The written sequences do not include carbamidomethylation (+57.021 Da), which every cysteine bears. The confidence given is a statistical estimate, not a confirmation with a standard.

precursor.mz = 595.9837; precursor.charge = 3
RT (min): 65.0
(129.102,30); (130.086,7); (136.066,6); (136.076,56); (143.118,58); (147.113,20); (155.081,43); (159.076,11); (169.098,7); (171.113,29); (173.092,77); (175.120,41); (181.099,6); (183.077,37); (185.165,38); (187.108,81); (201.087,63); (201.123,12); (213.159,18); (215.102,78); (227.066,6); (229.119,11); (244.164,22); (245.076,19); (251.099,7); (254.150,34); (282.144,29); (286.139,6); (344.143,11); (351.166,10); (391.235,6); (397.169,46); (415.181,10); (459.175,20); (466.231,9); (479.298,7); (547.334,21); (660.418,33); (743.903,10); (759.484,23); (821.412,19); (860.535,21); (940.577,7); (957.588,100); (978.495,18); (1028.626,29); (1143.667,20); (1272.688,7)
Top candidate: EAVDVEDAPTVIRFPK
Certainty: confident
Modified residues: none
Error: -0.9 ppm
Bond coverage: 14 of 15
Order not fixed by the main ion series: E1-A2
Peak annotations: 957.59 (y8) | 187.11 (int. VD-CO) | 215.10 (int. VD) | 173.09 (a2) | 201.09 (b2) | 143.12 (int. AV-CO) | 397.17 (b4-H2O) | 185.17 (int. VI-CO) | 183.08 (b2-H2O) | 660.42 (y5) | 129.10 (y1-H2O) | 171.11 (int. AV) | 282.14 (b3-H2O) | 1028.63 (y9) | 759.48 (y6) | 244.16 (y2) | 547.33 (y4) | 860.54 (y7) | 147.11 (y1) | 1143.67 (y10) | 459.18 (int. DVED) | 245.08 (int. ED) | 213.16 (int. VI) | 201.12 (int. TV) | 344.14 (int. DVE) | 229.12 (int. VE) | 743.90 (y13(2+)) | 415.18 (b4) | 1272.69 (y11) | 169.10 (int. AP) | 130.09 (y1-NH3) | 479.30 (y8(2+)) | 286.14 (int. AVD) | 227.07 (int. ED-H2O) | 391.24 (y3)

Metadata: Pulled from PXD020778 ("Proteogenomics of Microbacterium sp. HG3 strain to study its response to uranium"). Organism of origin: Microbacterium sp. Conditions of this sample: strain: HG3. The proteins had been digested by trypsin. Data were collected on Q Exactive HF.